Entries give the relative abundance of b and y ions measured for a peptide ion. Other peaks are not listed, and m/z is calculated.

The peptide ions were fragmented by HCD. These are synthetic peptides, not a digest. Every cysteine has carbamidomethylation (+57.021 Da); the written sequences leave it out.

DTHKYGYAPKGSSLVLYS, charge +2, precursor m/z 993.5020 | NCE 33
217.082 ... 6 "b2"; 269.113 ... 38 "y2"; 354.141 ... 100 "b3"; 382.197 ... 6 "y3"; 482.236 ... 90 "b4";
581.288 ... 6 "b10^2"; 609.799 ... 3 "b11^2"; 645.299 ... 71 "b5"; 653.315 ... 7 "b12^2"; 696.831 ... 15 "b13^2";
702.321 ... 26 "b6"; 753.373 ... 35 "b14^2"; 802.907 ... 52 "b15^2"; 859.449 ... 34 "b16^2"; 865.384 ... 42 "b7";
936.421 ... 93 "b8"; 940.981 ... 11 "b17^2"; 953.530 ... 5 "y9"; 1050.583 ... 24 "y10"; 1121.620 ... 8 "y11";
1161.569 ... 9 "b10"; 1341.705 ... 7 "y13"

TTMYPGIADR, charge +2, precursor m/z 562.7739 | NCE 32
175.119 ... 26 "y1"; 203.103 ... 13 "b2"; 314.674 ... 12 "y6^2"; 334.143 ... 7 "b3"; 474.267 ... 2 "y4";
531.289 ... 10 "y5"; 628.341 ... 100 "y6"; 791.405 ... 28 "y7"; 922.445 ... 35 "y8"; 1023.493 ... 2 "y9"

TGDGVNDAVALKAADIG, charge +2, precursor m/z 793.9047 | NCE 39
159.076 ... 87 "b2"; 189.123 ... 26 "y2"; 274.103 ... 85 "b3"; 331.125 ... 100 "b4"; 430.193 ... 28 "b5";
446.225 ... 2 "y5"; 544.236 ... 11 "b6"; 574.320 ... 50 "y6"; 659.263 ... 8 "b7"; 687.404 ... 12 "y7";
730.300 ... 6 "b8"; 758.441 ... 16 "y8"; 829.369 ... 3 "b9"; 857.509 ... 5 "y9"; 900.406 ... 3 "b10";
1157.616 ... 4 "y12"

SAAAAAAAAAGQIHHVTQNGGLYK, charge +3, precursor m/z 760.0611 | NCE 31
147.113 ... 13 "y1"; 159.076 ... 46 "b2"; 230.114 ... 94 "b3"; 301.151 ... 60 "b4"; 310.176 ... 18 "y2";
326.177 ... 5 "y6^2"; 372.188 ... 49 "b5"; 423.260 ... 4 "y3"; 443.225 ... 33 "b6"; 514.262 ... 23 "b7";
537.303 ... 9 "y5"; 558.793 ... 3 "y10^2"; 585.299 ... 12 "b8"; 627.323 ... 11 "y11^2"; 651.346 ... 11 "y6";
656.336 ... 7 "b9"; 683.865 ... 5 "y12^2"; 727.373 ... 5 "b10"; 747.894 ... 4 "y13^2"; 776.405 ... 34 "y14^2";
779.405 ... 7 "y7"; 784.395 ... 3 "b11"; 811.924 ... 44 "y15^2"; 814.419 ... 4 "b18^2"; 847.442 ... 62 "y16^2";
880.452 ... 21 "y8"; 882.961 ... 93 "y17^2"; 918.479 ... 99 "y18^2"; 928.462 ... 5 "b21^2"; 953.998 ... 100 "y19^2";
979.521 ... 14 "y9"; 989.516 ... 61 "y20^2"; 1025.035 ... 25 "y21^2"; 1025.537 ... 30 "b13"; 1060.553 ... 13 "y22^2";
1116.580 ... 18 "y10"; 1253.639 ... 16 "y11"; 1366.723 ... 5 "y12"; 1551.803 ... 4 "y14"

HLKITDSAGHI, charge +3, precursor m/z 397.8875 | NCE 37
132.102 ... 11 "y1"; 190.126 ... 2 "b3^2"; 246.668 ... 3 "b4^2"; 251.150 ... 100 "b2"; 269.161 ... 44 "y2";
326.182 ... 26 "y3"; 379.245 ... 11 "b3"; 397.219 ... 12 "y4"; 398.222 ... 5 "b7^2"; 484.251 ... 16 "y5";
492.329 ... 5 "b4"; 593.377 ... 2 "b5"; 599.278 ... 9 "y6"; 700.326 ... 4 "y7"; 708.404 ... 2 "b6"